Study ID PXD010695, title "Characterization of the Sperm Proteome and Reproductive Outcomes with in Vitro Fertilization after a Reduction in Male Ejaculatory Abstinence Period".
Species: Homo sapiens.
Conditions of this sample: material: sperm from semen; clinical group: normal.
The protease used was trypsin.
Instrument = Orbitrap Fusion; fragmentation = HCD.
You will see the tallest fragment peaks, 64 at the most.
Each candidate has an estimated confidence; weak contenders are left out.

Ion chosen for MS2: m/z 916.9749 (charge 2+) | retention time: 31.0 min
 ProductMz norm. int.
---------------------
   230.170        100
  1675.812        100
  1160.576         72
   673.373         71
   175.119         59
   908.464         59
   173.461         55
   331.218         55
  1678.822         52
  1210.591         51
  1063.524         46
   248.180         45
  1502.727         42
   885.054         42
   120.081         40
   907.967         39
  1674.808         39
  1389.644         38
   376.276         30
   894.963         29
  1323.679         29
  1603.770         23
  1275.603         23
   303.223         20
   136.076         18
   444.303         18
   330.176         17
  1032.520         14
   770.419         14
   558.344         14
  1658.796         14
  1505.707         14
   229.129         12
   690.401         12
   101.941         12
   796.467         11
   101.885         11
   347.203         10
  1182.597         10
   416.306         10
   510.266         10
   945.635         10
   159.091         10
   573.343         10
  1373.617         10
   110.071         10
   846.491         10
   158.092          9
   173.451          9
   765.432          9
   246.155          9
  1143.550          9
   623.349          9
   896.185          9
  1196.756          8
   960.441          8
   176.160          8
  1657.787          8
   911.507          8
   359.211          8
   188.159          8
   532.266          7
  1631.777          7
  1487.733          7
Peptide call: (tmt)-TINDQDFFLYTAR, probability 98%
PTMs: a TMT 6/10/11-plex tag on the N-terminus
Elemental formula: C81[13C]4H126N19[15N]O25
Calculated monoisotopic mass: 1831.9308 Da
Matched intensity: 59%
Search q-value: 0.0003
Neutral mass: 1831.935 Da
Stretches of unproven order: D6-F7
Explained peaks: y(1) = 175.119 | y(2) = 246.155 | y(3) = 347.203 | y(4) = 510.266 | y(5) = 623.349 | y(6) = 770.419 | y(8) = 1032.520 | y(9) = 1160.576 | y(10) = 1275.603 | y(11) = 1389.644 | y(12) = 1502.727 | b(1) = 331.218 | b(2) = 444.303 | b(3) = 558.344 | b(4) = 673.373 | b(7) = 1063.524 | b(8) = 1210.591 | b(9) = 1323.679 | y(1)-NH3 = 158.092 | y(2)-NH3 = 229.129 | y(3)-NH3 = 330.176 | y(9)-NH3 = 1143.550 | a(1) = 303.223 | a(2) = 416.306 | a(8) = 1182.597 | precursor-H2O++ = 907.967 | precursor-NH3++ = 908.464 | immonium F = 120.081 | immonium Y = 136.076 | cleaved tag = 230.170